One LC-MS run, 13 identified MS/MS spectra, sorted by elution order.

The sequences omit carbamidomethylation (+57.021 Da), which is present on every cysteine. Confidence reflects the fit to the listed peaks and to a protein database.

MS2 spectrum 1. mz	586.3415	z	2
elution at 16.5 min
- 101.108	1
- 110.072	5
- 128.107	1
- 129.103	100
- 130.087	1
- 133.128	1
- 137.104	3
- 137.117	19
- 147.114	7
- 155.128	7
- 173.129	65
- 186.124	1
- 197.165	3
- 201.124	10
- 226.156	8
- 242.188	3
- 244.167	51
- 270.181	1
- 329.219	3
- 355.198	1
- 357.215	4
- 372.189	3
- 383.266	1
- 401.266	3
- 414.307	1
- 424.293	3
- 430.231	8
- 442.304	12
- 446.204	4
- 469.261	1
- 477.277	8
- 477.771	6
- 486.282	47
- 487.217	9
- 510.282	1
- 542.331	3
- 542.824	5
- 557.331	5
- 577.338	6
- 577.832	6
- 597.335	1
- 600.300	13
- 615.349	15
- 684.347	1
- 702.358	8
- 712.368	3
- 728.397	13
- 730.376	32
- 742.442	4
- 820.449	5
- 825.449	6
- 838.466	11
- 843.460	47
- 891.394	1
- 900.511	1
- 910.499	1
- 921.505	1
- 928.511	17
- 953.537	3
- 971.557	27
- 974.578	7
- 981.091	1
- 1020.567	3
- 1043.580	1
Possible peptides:
1. SIKLDGKGEPK (near certain)
Cleavages seen: 8 of 10
Fragment assignments:
101.108,immonium K
129.103,y1-H2O
130.087,y1-NH3
147.114,y1
173.129,a2
186.124,GK internal
201.124,b2
226.156,y2-H2O
242.188,IK internal
244.167,y2
329.219,b3
355.198,y3-H2O
357.215,KLD internal
372.189,GKGE internal
414.307,a4
424.293,b4-H2O
430.231,y4
442.304,b4
477.277,y9-H2O++
477.771,y9-NH3++
486.282,y9++
542.824,y10++
557.331,b5
577.338,precursor-H2O++
577.832,precursor-NH3++
615.349,y6
712.368,y7-H2O
730.376,y7
742.442,b7
825.449,y8-H2O
843.460,y8
910.499,b9-H2O
928.511,b9
953.537,y9-H2O
971.557,y9

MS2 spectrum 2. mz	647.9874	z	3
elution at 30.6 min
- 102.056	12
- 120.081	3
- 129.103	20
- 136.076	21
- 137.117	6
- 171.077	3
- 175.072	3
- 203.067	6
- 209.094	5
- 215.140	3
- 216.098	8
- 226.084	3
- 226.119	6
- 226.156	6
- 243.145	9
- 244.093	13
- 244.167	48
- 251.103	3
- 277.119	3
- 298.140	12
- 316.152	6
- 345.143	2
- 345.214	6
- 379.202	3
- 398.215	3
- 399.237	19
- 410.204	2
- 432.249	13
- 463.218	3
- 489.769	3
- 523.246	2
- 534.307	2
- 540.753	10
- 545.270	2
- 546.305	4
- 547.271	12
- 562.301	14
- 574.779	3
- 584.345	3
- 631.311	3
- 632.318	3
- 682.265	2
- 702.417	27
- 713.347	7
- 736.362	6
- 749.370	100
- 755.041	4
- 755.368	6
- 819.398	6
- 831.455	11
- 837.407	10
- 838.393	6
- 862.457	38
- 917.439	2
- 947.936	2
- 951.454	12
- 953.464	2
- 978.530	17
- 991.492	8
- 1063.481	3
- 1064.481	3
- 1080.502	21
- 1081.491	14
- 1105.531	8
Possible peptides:
1. NKGVYSSTNELTTDSTPK (near certain)
Cleavages seen: 12 of 17
Fragment assignments:
102.056,immonium E
129.103,y1-H2O
136.076,immonium Y
175.072,SS internal
203.067,DS internal
215.140,LT internal
216.098,TN internal
226.084,NE-H2O internal
226.119,b2-NH3
226.156,y2-H2O
243.145,b2
244.093,NE internal
244.167,y2
251.103,YS internal
316.152,y6-NH3++
345.143,TNE internal
345.214,y3
399.237,b4
410.204,b8-H2O++
432.249,y4
534.307,a5
540.753,b10++
545.270,b5-NH3
547.271,y5
562.301,b5
631.311,b6-H2O
736.362,b7
749.370,y7
819.398,b8-H2O
837.407,b8
862.457,y8
951.454,b9
991.492,y9
1063.481,b10-NH3
1064.481,b10-NH3 isotope
1080.502,b10
1105.531,y10

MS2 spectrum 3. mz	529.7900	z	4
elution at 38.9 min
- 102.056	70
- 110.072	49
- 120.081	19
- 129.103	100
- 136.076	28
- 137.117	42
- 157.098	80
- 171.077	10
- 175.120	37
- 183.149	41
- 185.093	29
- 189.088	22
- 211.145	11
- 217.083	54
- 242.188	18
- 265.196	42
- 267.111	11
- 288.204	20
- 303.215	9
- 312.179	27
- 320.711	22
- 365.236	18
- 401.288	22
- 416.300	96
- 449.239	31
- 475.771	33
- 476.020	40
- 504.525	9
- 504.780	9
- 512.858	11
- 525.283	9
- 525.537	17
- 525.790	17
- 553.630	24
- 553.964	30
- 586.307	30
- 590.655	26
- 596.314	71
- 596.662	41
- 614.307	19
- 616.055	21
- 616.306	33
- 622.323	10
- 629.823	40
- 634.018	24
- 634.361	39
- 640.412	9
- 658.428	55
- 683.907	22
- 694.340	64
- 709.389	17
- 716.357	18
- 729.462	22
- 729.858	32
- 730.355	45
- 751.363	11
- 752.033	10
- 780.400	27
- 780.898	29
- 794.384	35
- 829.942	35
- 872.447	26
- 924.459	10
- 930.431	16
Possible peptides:
1. TDIKVVDRDSEEAEIIRK (near certain)
Cleavages seen: 11 of 17
Fragment assignments:
102.056,immonium E
129.103,y1-H2O
189.088,a2
217.083,b2
265.196,y4++
303.215,y2
320.711,y5-H2O++
365.236,y6++
416.300,y3
449.239,y11+++
475.771,y16++++
476.020,y16++++ isotope
504.525,y17++++
504.780,y17++++ isotope
525.283,precursor-H2O++++
525.537,precursor-NH3++++
525.790,precursor-NH3++++ isotope
553.630,y14+++
553.964,y14+++ isotope
586.307,y10-H2O++
629.823,b11++
634.018,y16+++
640.412,y5-H2O
658.428,y5
694.340,b12++
729.462,y6
729.858,b13++
730.355,b13++ isotope
780.400,y13++
780.898,y13++ isotope
794.384,b14++
829.942,y14++

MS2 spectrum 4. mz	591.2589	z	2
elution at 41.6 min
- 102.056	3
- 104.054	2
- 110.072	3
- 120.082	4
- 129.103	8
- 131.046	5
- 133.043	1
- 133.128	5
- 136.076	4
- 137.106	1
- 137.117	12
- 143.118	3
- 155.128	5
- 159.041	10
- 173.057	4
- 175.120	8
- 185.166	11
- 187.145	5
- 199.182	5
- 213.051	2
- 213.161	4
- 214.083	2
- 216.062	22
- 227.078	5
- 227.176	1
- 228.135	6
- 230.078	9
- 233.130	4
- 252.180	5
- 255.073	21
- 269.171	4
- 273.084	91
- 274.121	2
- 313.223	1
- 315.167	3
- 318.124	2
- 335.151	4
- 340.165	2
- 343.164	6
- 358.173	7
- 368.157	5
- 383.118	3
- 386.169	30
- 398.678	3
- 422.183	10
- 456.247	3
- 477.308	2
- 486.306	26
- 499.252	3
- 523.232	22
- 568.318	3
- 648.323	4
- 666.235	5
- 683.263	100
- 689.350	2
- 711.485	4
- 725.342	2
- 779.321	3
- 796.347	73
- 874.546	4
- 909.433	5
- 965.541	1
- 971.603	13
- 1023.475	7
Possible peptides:
1. (carb)-DGGLICTSCR (near certain)
Cleavages seen: 9 of 9
Fragment assignments:
131.046,a1
133.043,immonium C(cam)
159.041,b1
175.120,y1
199.182,LI-CO internal
216.062,b2
227.176,LI internal
228.135,GGL internal
255.073,b3-H2O
273.084,b3
274.121,IC internal
318.124,y2-NH3
335.151,y2
358.173,a4
368.157,b4-H2O
386.169,b4
398.678,y6++
422.183,y3
499.252,b5
523.232,y4
666.235,y5-NH3
683.263,y5
779.321,y6-NH3
796.347,y6
909.433,y7
1023.475,y9

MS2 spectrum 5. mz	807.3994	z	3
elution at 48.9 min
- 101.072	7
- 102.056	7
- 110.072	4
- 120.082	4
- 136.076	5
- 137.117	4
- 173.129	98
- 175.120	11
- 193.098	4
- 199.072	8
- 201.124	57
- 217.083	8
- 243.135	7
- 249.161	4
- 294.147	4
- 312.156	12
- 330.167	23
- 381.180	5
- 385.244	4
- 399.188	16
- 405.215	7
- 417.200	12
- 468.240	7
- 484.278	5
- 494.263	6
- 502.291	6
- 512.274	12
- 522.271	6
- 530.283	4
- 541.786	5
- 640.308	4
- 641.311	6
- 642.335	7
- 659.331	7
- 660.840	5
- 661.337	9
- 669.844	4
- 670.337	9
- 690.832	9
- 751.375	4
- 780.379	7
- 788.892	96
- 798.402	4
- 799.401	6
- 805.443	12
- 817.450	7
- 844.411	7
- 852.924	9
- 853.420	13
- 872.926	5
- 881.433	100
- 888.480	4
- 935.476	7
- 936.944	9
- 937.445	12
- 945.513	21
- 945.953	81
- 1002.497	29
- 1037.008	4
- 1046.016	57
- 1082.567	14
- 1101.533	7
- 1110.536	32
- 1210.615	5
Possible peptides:
1. SLESLEGQPVTTQDRQEAFER (near certain)
Cleavages seen: 12 of 20
Fragment assignments:
101.072,immonium Q
102.056,immonium E
120.082,immonium F
173.129,a2
175.120,y1
199.072,ES-H2O internal
201.124,b2
217.083,ES internal
243.135,LE internal
312.156,b3-H2O
330.167,b3
381.180,y6-H2O++
399.188,b4-H2O
417.200,b4
468.240,y7++
502.291,a5
512.274,b5-H2O
522.271,y4
530.283,b5
640.308,y10++
641.311,b6-H2O
659.331,b6
690.832,y11++
780.379,y13-NH3++
788.892,y13++
844.411,b8
852.924,y14++
853.420,y14++ isotope
872.926,y15-NH3++
881.433,y15++
935.476,y7
936.944,y16-H2O++
937.445,y16-NH3++
945.953,y16++
1002.497,y17++
1037.008,y18-H2O++
1046.016,y18++
1101.533,y19-H2O++
1110.536,y19++

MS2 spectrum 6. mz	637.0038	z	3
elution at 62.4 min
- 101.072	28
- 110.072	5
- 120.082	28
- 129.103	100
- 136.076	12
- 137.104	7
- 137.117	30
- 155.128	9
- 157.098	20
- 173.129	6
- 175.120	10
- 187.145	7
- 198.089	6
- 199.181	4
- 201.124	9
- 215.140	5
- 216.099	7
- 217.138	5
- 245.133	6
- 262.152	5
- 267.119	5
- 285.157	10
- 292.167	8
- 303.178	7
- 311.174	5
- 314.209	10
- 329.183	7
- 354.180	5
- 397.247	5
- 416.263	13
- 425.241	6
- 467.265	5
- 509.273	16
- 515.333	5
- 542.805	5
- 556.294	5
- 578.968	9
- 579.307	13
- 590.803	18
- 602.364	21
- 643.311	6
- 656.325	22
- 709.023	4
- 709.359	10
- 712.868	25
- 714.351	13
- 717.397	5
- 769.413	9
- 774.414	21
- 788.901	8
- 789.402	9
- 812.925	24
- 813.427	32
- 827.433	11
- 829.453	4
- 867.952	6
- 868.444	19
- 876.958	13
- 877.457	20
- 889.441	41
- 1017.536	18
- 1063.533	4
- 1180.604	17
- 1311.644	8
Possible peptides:
1. GVQSLLMYKDGDSVLQR (near certain)
Cleavages seen: 15 of 16
Fragment assignments:
101.072,immonium Q
129.103,a2
136.076,immonium Y
157.098,b2
173.129,SL-CO internal
175.120,y1
198.089,QS-H2O internal
201.124,SL internal
216.099,QS internal
217.138,LM-CO internal
245.133,LM internal
285.157,b3
292.167,YK internal
303.178,y2
311.174,QSL-H2O internal
314.209,SLL internal
329.183,QSL internal
354.180,b4-H2O
416.263,y3
467.265,b5-H2O
509.273,y9++
515.333,y4
590.803,y10++
602.364,y5
656.325,y11++
712.868,y12++
717.397,y6
769.413,y13++
774.414,y7
812.925,y14++
813.427,y14++ isotope
867.952,b16++
868.444,y15-NH3++
876.958,y15++
877.457,y15++ isotope
889.441,y8
1017.536,y9
1180.604,y10
1311.644,y11

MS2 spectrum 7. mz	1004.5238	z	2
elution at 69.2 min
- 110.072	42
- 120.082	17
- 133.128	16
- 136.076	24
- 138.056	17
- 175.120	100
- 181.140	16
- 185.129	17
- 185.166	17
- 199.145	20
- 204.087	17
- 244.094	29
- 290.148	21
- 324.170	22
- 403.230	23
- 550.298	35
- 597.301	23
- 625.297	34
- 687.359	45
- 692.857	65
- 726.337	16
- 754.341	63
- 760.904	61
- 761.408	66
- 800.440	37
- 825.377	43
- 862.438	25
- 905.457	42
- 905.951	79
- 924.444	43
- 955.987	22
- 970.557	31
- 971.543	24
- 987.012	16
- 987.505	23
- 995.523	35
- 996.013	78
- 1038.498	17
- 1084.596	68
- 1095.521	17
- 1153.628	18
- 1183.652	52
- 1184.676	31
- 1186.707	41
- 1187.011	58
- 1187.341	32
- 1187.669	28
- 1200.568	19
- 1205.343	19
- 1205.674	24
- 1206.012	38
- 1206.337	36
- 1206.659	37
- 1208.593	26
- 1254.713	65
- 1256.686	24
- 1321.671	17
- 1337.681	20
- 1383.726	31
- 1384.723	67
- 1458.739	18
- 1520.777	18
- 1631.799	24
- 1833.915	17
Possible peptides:
1. VVSSDHEAVNGILHFIDR (near certain)
Cleavages seen: 14 of 17
Fragment assignments:
110.072,immonium H
120.082,immonium F
175.120,y1
199.145,b2
290.148,y2
403.230,y3
550.298,y4
597.301,a6
625.297,b6
687.359,y5
754.341,b7
760.904,y13++
761.408,y13++ isotope
800.440,y6
825.377,b8
905.457,y16++
905.951,y16++ isotope
924.444,b9
970.557,y8
995.523,precursor-H2O++
996.013,precursor-NH3++
1038.498,b10
1084.596,y9
1095.521,b11
1183.652,y10
1208.593,b12
1254.713,y11
1321.671,b13
1383.726,y12
1458.739,b14
1520.777,y13
1833.915,b17

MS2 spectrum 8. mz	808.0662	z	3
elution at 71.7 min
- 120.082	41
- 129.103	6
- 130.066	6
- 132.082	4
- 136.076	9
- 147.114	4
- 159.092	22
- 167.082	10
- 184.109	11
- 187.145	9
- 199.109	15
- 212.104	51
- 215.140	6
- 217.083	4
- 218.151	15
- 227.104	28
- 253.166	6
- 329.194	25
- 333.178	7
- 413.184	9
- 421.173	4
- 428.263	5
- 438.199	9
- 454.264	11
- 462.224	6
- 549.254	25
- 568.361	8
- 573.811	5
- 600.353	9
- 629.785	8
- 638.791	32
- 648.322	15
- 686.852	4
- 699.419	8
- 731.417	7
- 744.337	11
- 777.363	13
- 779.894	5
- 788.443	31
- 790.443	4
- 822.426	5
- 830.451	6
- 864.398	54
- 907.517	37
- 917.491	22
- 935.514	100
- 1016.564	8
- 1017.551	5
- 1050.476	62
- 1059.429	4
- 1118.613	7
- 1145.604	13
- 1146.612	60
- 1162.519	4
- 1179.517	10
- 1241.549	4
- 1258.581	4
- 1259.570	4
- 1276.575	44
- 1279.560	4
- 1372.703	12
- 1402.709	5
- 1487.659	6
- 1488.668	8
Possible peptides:
1. IRLGQYGFPNPEWSEVSEDAK (near certain)
Cleavages seen: 15 of 20
Fragment assignments:
120.082,immonium F
129.103,y1-H2O
136.076,immonium Y
147.114,y1
159.092,immonium W
184.109,PN-CO internal
199.109,PE-CO internal
212.104,PN internal
217.083,SE internal
218.151,y2
227.104,PE internal
253.166,b2-NH3
333.178,y3
413.184,PEW internal
438.199,PNPE internal
462.224,y4
549.254,y5
568.361,b5
573.811,b10++
629.785,y11-H2O++
638.791,y11++
648.322,y6
686.852,b12++
731.417,b6
744.337,y13++
777.363,y7
779.894,b13++
788.443,b7
864.398,y8
907.517,a8
935.514,b8
1050.476,y9
1118.613,a10
1146.612,b10
1179.517,y10
1276.575,y11
1372.703,b12
1487.659,y13
1488.668,y13 isotope

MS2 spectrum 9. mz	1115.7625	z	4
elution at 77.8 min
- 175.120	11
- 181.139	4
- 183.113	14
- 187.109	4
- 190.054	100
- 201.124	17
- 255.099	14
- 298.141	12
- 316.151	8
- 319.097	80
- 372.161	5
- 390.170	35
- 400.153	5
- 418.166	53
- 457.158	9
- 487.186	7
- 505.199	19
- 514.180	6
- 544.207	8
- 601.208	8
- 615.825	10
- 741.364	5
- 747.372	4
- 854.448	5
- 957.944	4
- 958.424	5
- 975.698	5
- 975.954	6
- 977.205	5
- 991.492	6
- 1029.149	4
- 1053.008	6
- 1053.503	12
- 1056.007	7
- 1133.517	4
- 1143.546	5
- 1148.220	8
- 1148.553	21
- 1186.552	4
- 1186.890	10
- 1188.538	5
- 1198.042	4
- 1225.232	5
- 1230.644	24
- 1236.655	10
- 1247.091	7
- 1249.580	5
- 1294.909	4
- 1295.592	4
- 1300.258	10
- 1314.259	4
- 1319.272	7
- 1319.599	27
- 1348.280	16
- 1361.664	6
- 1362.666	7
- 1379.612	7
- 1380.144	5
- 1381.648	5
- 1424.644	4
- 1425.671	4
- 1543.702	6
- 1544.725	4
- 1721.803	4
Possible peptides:
1. (ac)-M(ox)EVSGPEDDPFLSQLHQVQCPVCQQMMPAAHINSHLDR (very likely)
Cleavages seen: 15 of 37
Fragment assignments:
175.120,y1
183.113,LS-H2O internal
187.109,VS internal
190.054,b1
201.124,LS internal
255.099,b2-CH4SO
298.141,EVS-H2O internal
316.151,EVS internal
319.097,b2
390.170,a3
400.153,b3-H2O
418.166,b3
457.158,PEDD internal
487.186,b4-H2O
505.199,b4
544.207,b5-H2O
615.825,y11++
741.364,y6
854.448,y7
991.492,y8
1029.149,y26+++
1053.008,y18++
1053.503,y18++ isotope
1148.220,y29+++
1148.553,y29+++ isotope
1186.552,y30+++
1186.890,y30+++ isotope
1188.538,y20-NH3++
1230.644,y11
1300.258,y33+++
1319.272,y34+++
1319.599,y34+++ isotope
1348.280,y35+++
1361.664,y12
1362.666,y12 isotope
1721.803,y29++

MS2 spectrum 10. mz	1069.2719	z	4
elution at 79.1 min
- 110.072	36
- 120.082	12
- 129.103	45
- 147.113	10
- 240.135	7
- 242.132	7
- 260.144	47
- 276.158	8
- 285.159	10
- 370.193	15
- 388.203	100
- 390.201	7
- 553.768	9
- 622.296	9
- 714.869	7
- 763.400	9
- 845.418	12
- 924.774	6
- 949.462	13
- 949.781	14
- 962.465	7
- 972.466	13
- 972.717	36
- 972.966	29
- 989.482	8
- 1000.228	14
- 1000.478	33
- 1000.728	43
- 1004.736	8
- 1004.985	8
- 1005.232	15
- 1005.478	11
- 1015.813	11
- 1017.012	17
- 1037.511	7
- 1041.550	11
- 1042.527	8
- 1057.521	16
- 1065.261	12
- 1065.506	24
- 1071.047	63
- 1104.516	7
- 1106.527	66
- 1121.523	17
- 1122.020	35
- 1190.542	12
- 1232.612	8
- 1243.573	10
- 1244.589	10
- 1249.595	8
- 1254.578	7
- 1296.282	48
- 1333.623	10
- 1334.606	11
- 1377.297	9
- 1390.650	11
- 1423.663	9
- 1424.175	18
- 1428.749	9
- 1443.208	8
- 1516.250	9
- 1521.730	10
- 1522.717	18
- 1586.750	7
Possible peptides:
1. MKQPGTDAFQKPVPLEQHPDYAEYIFHPMDLCTLEK (very likely)
Cleavages seen: 12 of 35
Fragment assignments:
110.072,immonium H
120.082,immonium F
129.103,y1-H2O
147.113,y1
242.132,b2-H2O
260.144,b2
276.158,y2
370.193,b3-H2O
388.203,b3
553.768,y9++
622.296,y10++
714.869,b13++
763.400,y6
949.462,y23+++
972.466,y33++++
972.717,y33++++ isotope
972.966,y33++++ 2nd isotope
1017.012,b18++
1057.521,y26+++
1104.516,b10
1106.527,y9
1121.523,y18++
1122.020,y18++ isotope
1232.612,b11
1243.573,y10
1296.282,y33+++
1333.623,b34+++
1390.650,y11
1423.663,y23++
1424.175,y23++ isotope
1428.749,b13
1516.250,b26++
1521.730,y25++

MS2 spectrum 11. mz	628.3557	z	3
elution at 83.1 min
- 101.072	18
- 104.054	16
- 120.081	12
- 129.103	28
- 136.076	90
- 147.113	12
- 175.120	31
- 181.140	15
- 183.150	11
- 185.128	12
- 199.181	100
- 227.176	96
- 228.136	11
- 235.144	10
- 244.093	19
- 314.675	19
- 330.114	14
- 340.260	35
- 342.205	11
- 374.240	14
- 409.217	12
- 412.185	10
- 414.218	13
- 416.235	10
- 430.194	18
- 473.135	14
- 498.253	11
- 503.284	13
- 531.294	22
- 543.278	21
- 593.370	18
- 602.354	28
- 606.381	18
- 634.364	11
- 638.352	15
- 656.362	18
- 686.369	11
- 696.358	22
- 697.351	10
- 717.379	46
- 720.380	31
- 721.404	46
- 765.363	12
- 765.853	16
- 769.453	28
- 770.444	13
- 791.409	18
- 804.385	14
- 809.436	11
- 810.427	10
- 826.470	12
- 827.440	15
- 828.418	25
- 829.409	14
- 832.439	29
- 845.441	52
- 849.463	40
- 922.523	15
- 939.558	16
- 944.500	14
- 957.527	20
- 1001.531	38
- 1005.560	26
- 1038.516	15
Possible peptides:
1. LLIIDSNLGVQDVENLK (near certain)
Cleavages seen: 11 of 16
Fragment assignments:
101.072,immonium Q
129.103,y1-H2O
147.113,y1
199.181,a2
227.176,b2
340.260,b3
342.205,IID internal
374.240,y3
414.218,y7-H2O++
430.194,IDSN internal
503.284,y4
602.354,y5
717.379,y6
769.453,b7
828.418,y7-NH3
845.441,y7
922.523,b9-NH3
939.558,b9
944.500,y8
1001.531,y9

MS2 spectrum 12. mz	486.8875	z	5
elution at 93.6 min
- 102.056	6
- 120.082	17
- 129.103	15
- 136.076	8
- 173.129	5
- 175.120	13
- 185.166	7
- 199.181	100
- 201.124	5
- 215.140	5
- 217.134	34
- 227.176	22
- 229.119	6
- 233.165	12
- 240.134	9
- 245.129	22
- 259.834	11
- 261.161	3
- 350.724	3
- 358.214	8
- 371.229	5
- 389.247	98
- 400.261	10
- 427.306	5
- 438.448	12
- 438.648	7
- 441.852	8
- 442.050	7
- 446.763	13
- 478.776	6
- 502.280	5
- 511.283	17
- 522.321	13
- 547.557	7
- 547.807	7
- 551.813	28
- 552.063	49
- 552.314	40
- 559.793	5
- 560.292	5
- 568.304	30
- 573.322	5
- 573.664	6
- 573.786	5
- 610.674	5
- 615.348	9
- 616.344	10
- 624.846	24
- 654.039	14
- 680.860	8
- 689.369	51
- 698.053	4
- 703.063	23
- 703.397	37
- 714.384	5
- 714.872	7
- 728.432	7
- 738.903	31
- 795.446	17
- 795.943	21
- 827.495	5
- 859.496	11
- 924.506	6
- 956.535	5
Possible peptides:
1. LIPFLEKLVELNEDVRPHIR (near certain)
Cleavages seen: 15 of 19
Fragment assignments:
102.056,immonium E
120.082,immonium F
175.120,y1
199.181,a2
201.124,VE-CO internal
217.134,PF-CO internal
227.176,b2
229.119,VE internal
233.165,FL-CO internal
245.129,PF internal
259.834,y6+++
261.161,FL internal
358.214,IPF internal
371.229,LEK internal
389.247,y6++
446.763,y7++
502.280,y8-H2O++
511.283,y8++
522.321,y4
559.793,y9-NH3++
560.292,y9-NH3++ isotope
568.304,y9++
616.344,y15+++
624.846,y10++
654.039,y16+++
680.860,y11-NH3++
689.369,y11++
703.063,y17+++
703.397,y17+++ isotope
728.432,PFLEKL internal
738.903,y12++
795.446,y13++
795.943,y13++ isotope
859.496,y14++

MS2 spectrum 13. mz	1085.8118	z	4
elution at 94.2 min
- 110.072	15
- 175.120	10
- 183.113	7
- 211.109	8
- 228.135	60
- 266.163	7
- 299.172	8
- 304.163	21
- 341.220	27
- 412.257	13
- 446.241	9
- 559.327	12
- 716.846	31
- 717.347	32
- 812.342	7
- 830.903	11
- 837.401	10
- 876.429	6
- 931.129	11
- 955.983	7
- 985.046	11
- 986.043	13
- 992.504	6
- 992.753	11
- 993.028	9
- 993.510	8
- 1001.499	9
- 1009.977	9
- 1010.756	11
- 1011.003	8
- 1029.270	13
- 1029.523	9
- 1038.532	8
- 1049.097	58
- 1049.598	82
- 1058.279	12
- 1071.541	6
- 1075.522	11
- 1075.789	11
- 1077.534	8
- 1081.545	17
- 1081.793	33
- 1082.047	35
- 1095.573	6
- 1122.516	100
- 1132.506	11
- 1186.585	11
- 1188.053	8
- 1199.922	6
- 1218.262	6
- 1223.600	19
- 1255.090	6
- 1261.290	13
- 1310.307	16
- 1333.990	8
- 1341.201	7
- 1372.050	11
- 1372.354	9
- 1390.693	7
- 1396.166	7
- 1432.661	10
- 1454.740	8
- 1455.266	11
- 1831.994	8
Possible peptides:
1. LNLAFIANLFNRYPALHKPENQDIDWGALEGETREER (very likely)
Cleavages seen: 14 of 36
Fragment assignments:
110.072,immonium H
175.120,y1
211.109,b2-NH3
228.135,b2
266.163,HK internal
299.172,NLA internal
304.163,y2
341.220,b3
412.257,b4
446.241,NLAF internal
559.327,b5
716.846,y12++
717.347,y12++ isotope
830.903,y14++
876.429,y7
985.046,b17++
1049.097,b18++
1049.598,b18++ isotope
1081.545,precursor-NH3++++
1081.793,precursor-NH3++++ isotope
1082.047,precursor-NH3++++ 2nd isotope
1122.516,y19++
1199.922,y30+++
1223.600,y31+++
1255.090,y21++
1261.290,y32+++
1310.307,y33+++
1333.990,y34+++
1454.740,b25++

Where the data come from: The sample under study is from Homo sapiens. The sample: extract: whole proteome; method: triplex SILAC (light/medium/heavy), basic reversed-phase fractionation, Q Exactive; silac mix: light DMSO, medium lenalidomide 1 uM, heavy lenalidomide 10 uM; fraction: 14. The peptides come from proteins digested with trypsin. For these spectra the fragmentation method was HCD.